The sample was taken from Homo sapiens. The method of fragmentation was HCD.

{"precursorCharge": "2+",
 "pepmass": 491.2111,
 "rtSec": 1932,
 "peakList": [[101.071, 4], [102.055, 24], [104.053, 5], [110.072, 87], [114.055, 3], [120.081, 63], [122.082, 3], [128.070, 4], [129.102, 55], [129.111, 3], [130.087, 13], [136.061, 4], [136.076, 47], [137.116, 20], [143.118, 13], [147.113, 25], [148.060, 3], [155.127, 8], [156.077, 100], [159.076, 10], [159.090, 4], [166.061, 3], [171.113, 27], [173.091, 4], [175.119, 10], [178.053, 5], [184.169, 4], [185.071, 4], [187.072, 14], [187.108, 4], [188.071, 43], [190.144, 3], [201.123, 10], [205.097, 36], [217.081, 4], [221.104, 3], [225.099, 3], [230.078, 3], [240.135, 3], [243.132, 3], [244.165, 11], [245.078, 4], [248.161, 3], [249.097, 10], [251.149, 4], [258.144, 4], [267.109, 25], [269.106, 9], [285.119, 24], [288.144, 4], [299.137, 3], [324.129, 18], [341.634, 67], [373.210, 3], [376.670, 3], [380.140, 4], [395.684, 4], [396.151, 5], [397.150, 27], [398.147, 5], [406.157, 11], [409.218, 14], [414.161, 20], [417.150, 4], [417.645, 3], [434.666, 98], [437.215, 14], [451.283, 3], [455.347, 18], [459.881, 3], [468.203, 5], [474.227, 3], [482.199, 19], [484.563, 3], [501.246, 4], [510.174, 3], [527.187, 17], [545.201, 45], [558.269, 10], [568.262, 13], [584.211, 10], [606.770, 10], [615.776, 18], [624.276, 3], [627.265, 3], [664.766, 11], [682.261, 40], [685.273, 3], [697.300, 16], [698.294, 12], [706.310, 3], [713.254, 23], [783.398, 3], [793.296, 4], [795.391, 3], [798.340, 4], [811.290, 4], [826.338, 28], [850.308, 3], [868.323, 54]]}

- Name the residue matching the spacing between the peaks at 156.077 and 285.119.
  Taking the difference yields 129.042, in agreement with glutamate (E), residue mass 129.043.

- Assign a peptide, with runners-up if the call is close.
  - IGEHMEEH (99%)

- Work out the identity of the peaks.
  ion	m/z
immonium E	102.055
immonium M	104.053
immonium H	110.072
a2	143.118
y1	156.077
internal-GE-28	159.076
b2	171.113
internal-GE	187.072
y2-18	267.109
internal-HM	269.106
y2	285.119
internal-GEH	324.129
y5^2	341.634
internal-EHM-18	380.140
y3-18	396.151
y6-18^2	397.150
internal-EHM	398.147
y6^2	406.157
a4	409.218
y3	414.161
y7^2	434.666
b4	437.215
prec-18^2	482.199
y4-18	527.187
y4	545.201
y5	682.261
b6	697.300
y6-18	793.296
a7	798.340
b7	826.338
y7-18	850.308
y7	868.323